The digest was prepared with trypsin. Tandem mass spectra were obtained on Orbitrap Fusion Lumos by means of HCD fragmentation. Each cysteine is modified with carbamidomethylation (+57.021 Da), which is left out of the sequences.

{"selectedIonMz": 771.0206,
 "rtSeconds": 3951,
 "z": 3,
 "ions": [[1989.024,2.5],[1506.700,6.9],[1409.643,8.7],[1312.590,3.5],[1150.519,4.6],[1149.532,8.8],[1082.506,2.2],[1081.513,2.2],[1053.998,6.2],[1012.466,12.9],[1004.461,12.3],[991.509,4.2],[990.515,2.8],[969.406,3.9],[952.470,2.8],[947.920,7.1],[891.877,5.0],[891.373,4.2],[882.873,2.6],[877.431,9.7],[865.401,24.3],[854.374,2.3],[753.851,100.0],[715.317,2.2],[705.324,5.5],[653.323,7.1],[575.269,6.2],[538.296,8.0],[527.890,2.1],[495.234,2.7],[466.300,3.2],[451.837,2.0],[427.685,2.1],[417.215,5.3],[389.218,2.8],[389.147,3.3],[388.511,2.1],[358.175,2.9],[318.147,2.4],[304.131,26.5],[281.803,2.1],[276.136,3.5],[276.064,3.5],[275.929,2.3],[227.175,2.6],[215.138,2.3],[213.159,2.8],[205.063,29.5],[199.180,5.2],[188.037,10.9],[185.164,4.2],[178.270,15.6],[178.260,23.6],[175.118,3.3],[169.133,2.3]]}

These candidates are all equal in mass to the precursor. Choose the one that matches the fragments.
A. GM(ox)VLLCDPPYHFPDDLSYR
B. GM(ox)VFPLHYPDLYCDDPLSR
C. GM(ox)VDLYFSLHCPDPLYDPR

A

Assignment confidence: 99%
Ions assigned: y1 175.118 | int VL-CO 185.164 | int LL-CO 199.180 | b2 205.063 | int VL 213.159 | int LL 227.175 | int CD 276.064 | a3 276.136 | b3 304.131 | int PPY 358.175 | int LCD 389.147 | a4 389.218 | b4 417.215 | b5-CH4SO 466.300 | int PPYH 495.234 | y4 538.296 | y9++ 575.269 | y5 653.323 | y11++ 705.324 | y12++ 753.851 | y7 865.401 | y14-NH3++ 882.873 | y14++ 891.373 | y14++ isotope 891.877 | y15++ 947.920 | y16++ 1004.461 | y8 1012.466 | y17++ 1053.998 | y9 1149.532 | y10 1312.590 | y11 1409.643 | y12 1506.700